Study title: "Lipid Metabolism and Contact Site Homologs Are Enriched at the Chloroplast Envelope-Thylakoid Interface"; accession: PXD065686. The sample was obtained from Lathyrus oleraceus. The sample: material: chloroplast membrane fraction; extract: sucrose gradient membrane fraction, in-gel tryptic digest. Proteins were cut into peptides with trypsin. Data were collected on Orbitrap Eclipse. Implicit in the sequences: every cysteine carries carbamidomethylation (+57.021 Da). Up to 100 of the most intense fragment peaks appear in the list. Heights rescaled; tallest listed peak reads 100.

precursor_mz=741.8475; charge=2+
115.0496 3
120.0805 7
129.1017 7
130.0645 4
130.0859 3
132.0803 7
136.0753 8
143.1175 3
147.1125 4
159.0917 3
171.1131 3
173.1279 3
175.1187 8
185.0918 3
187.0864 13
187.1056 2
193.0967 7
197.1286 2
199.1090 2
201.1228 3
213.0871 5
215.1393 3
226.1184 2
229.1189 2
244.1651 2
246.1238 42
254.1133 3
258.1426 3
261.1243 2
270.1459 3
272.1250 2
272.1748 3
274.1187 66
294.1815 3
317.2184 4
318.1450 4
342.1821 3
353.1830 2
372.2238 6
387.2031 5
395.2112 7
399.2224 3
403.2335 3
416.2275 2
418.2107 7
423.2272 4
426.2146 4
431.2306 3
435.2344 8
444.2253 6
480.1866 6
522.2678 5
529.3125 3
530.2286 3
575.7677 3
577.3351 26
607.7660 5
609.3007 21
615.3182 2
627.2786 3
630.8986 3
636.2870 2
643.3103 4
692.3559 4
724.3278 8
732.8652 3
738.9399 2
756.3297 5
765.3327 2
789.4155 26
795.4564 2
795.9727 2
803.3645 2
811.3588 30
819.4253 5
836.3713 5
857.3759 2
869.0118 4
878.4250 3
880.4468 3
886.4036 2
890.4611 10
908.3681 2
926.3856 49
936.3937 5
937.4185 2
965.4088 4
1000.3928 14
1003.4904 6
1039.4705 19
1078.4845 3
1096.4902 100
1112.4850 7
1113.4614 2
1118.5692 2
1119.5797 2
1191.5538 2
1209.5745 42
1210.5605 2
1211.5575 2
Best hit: SWLGLDSDSSPYR
Conf.: very high, 99%
Other candidates: none
Modifications: none | Calculated monoisotopic mass: 1481.6787 Da | Precursor error: +1.2 ppm | Explained intensity: 59% | Bonds covered: 10 of 12 | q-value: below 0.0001 | Source protein: ARC6 IMS domain-containing protein (KIW84_060142, A0A9D4W021) | Protein's organism: Pisum sativum | Precursor neutral mass: 1481.680 Da
What each peak is:
  136.0753 imm(Y)
  143.1175 int. LG-28
  159.0917 imm(W)
  171.1131 int. LG
  175.1187 y1
  185.0918 int. SP
  201.1228 int. LD-28
  229.1189 int. LD
  246.1238 a2
  254.1133 int. SSP-18
  261.1243 int. PY
  272.1250 int. SSP
  274.1187 b2
  387.2031 b3
  399.2224 int. LGLD
  416.2275 a4
  418.2107 y3-17
  426.2146 b4-18
  435.2344 y3
  444.2253 b4
  522.2678 y4
  609.3007 y5
  724.3278 y6
  811.3588 y7
  908.3681 y8-18
  926.3856 y8
  1039.4705 y9
  1078.4845 y10-18
  1096.4902 y10
  1209.5745 y11